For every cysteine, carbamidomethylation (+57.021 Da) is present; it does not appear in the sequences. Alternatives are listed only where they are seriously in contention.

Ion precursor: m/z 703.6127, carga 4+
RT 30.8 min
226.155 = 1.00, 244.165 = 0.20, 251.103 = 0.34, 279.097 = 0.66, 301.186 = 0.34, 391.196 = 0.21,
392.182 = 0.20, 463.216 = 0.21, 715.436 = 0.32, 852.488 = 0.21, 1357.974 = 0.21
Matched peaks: {"244.165": "y2+", "301.186": "y3+", "715.436": "y7+", "852.488": "y8+", "391.196": "b3+", "226.155": "y2-H2O+", "392.182": "internal DYI", "463.216": "internal DYIA"}
Peptide matches:
- FKDYIAM(+15.99)PKPNM(+15.99)YQSLHTTVIGPK | toss-up, 60%

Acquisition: Organism of origin: Bacillus subtilis subsp. subtilis str. 168. Conditions of this sample: strain: 168; material: affinity pull-down eluate; extract: SDS-PAGE gel band, in-gel trypsin digest. enzyme=trypsin. Frag. method: HCD.